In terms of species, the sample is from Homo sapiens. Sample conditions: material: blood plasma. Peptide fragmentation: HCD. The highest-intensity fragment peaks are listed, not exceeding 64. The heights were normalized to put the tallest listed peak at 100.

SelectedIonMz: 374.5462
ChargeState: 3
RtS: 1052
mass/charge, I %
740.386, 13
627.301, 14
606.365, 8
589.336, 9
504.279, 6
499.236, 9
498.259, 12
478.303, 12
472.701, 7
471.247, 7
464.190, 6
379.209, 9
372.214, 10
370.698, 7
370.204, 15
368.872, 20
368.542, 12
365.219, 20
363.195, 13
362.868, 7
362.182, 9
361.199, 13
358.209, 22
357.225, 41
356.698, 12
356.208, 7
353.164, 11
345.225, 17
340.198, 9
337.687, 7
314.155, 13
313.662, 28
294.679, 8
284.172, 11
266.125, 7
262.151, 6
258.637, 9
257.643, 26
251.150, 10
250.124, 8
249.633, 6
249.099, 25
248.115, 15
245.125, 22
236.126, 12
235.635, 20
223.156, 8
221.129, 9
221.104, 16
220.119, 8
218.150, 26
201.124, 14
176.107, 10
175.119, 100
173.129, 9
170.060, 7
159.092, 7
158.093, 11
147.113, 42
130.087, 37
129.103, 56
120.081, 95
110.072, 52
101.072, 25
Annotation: 147.113 y1, 218.150 y2, 365.219 y3, 478.303 y4, 606.365 y5, 372.214 y6^2, 266.125 b2, 379.209 b3, 258.637 b4^2, 129.103 y1-H2O, 130.087 y1-NH3, 201.124 y2-NH3, 589.336 y5-NH3, 248.115 b2-H2O, 249.099 b2-NH3, 361.199 b3-H2O, 362.182 b3-NH3, 498.259 b4-H2O, 249.633 b4-H2O^2, 250.124 b4-NH3^2, 627.301 b5-NH3, 313.662 b5-H2O^2, 314.155 b5-NH3^2, 740.386 b6-NH3, 370.204 b6-H2O^2, 370.698 b6-NH3^2, 101.072 a1, 368.542 parent-H2O^3, 368.872 parent-NH3^3, 223.156 internal HL-CO, 251.150 internal HL, 110.072 imm. H, 120.081 imm. F
First choice: QHLHQLFAK (confident, 99%)
Mods: none
Molecular formula: C52H80N16O12
Calculated monoisotopic mass: 1120.6142 Da
Precursor error: +2.3 ppm
Protein match: Corticosteroid-binding globulin (SERPINA6, P08185)
Protein's organism: Homo sapiens
Neutral mass: 1120.617 Da
Order not shown by the fragments: Q1-H2